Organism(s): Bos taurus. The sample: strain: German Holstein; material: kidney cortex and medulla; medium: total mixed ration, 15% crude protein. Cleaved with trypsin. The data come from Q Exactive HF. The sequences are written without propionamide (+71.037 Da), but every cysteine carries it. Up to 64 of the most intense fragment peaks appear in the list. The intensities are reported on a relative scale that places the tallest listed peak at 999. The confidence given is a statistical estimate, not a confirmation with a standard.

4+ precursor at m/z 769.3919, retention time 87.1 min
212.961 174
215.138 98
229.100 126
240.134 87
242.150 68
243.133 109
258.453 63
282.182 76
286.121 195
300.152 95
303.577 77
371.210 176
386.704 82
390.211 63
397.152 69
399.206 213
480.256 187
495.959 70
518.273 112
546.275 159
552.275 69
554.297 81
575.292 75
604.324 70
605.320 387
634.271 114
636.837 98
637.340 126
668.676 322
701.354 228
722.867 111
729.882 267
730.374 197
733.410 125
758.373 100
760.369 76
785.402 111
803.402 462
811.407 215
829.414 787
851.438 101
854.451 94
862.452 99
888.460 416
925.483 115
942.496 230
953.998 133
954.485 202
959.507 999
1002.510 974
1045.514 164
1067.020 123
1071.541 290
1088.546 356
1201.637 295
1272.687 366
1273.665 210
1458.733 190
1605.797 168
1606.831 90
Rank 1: APALGGSFAGLEPMGLFWALEPEKPFWR
Probability: 0.98
Calculated monoisotopic mass: 3073.5524 Da
Bond coverage: 17 of 27
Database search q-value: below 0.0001
Order not fixed by the main ion series: A1-A3, L4-S7, A9-G10, G15-L16, P25-R28
Peaks accounted for:
internal LE-CO	215.138
internal PM	229.100
b(3)	240.134
internal ALG	242.150
internal LE	243.133
internal PAL	282.182
internal PMG	286.121
internal GLE	300.152
internal PMGL	399.206
y(7)²⁺	480.256
internal LFWA	518.273
internal PMGLF	546.275
b(7)	554.297
y(4)	605.320
y(10)²⁺	636.837
y(10)²⁺ 13C	637.340
y(16)³⁺	668.676
b(8)	701.354
y(11)²⁺	729.882
y(5)	733.410
y(12)²⁺	803.402
b(10)-H2O	811.407
b(10)	829.414
y(13)-NH3²⁺	851.438
y(6)	862.452
y(14)²⁺	888.460
b(11)	942.496
y(15)²⁺	953.998
y(7)	959.507
y(16)²⁺	1002.510
y(17)²⁺	1067.020
b(12)	1071.541
y(8)	1088.546
y(9)	1201.637
y(10)	1272.687
y(11)	1458.733
y(12)	1605.797